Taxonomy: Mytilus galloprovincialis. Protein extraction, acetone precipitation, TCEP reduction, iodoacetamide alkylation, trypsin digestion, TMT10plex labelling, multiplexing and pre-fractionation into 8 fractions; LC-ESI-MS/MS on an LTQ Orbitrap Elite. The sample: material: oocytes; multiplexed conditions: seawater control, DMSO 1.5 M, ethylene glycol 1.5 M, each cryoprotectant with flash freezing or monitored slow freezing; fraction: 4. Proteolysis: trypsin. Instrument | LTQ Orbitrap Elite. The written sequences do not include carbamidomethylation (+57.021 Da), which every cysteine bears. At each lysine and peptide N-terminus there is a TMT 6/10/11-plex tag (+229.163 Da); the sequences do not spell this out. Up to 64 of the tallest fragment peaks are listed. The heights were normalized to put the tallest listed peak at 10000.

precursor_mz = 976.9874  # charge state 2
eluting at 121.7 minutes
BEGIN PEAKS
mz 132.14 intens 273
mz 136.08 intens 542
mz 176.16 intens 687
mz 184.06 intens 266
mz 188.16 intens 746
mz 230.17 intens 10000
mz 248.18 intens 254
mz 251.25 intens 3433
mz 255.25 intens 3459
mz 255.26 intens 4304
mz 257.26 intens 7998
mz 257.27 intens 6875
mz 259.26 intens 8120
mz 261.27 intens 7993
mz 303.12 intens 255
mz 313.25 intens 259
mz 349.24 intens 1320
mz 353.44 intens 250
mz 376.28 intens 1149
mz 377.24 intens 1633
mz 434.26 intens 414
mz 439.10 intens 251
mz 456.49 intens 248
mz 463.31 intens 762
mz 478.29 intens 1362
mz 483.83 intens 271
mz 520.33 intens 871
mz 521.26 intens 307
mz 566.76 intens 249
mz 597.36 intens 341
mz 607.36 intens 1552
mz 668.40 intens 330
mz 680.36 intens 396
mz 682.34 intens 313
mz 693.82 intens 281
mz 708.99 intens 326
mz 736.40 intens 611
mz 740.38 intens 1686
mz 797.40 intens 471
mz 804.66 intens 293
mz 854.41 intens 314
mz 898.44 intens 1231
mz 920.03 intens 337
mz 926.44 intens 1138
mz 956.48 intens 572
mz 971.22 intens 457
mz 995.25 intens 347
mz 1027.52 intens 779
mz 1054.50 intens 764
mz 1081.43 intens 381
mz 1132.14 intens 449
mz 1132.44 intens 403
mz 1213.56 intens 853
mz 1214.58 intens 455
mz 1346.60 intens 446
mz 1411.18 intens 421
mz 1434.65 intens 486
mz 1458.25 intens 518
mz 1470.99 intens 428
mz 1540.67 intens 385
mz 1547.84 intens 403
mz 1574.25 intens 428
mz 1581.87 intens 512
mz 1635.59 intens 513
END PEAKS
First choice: FTFN[Deamidated]GEAGYESGSK
Estimated probability: 95%
PTMs: deamidation on N4; Formula: C82[13C]8H131N17[15N]2O29; Theoretical neutral mass: 1951.9569 Da; Precursor error: +1.7 ppm; Matched intensity: 32%; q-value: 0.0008; Protein: Uncharacterized protein (MGAL_10B007857, A0A8B6DKJ4); Measured neutral mass: 1951.960 Da; Residues whose order the peaks leave open: F3-N4
Labelled peaks:
* 230.17 = cleaved tag
* 740.38 = b4
* 377.24 = b1
* 607.36 = y4
* 478.29 = b2
* 349.24 = a1
* 898.44 = a6
* 376.28 = y1
* 926.44 = b6
* 520.33 = y3
* 1027.52 = y8
* 1054.50 = b8
* 463.31 = y2
* 736.40 = y5
* 956.48 = y7
* 136.08 = Y immonium
* 797.40 = b5
* 1346.60 = b10
* 597.36 = a3